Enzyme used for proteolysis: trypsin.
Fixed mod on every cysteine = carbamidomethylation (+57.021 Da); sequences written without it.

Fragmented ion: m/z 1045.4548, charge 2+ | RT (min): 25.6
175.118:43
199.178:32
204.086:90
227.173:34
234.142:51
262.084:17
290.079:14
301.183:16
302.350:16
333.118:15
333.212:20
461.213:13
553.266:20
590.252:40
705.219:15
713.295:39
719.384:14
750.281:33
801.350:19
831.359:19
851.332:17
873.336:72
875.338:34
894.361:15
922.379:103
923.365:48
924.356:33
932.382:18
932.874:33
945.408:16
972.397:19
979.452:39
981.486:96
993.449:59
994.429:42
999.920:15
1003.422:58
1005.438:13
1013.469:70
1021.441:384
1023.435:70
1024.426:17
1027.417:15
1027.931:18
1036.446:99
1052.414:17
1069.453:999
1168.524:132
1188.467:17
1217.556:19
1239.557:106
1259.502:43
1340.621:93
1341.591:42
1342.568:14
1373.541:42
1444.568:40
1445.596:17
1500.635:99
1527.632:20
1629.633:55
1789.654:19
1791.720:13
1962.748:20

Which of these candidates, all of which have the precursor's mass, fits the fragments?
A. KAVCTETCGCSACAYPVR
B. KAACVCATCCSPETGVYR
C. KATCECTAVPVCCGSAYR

KATCECTAVPVCCGSAYR, listed as C. Count of matched b and y ions: 2 for A, 1 for B and 18 for C.

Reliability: 0.99
Annotation:
m/z 1069.453: y(9)
m/z 1021.441: b(9)
m/z 1168.524: y(10)
m/z 1239.557: y(11)
m/z 922.379: b(8)
m/z 1500.635: y(13)
m/z 1036.446: precursor-18^2
m/z 1340.621: y(12)
m/z 873.336: y(7)
m/z 993.449: a(9)
m/z 1003.422: b(9)-18
m/z 175.118: y(1)
m/z 590.252: b(5)
m/z 713.295: y(6)
m/z 750.281: b(6)
m/z 553.266: y(5)
m/z 1217.556: b(11)
m/z 972.397: y(8)
m/z 851.332: b(7)
m/z 1052.414: y(9)-17
m/z 262.084: int. TC
m/z 301.183: b(3)
m/z 333.118: int. ATC
m/z 290.079: int. CE
m/z 461.213: b(4)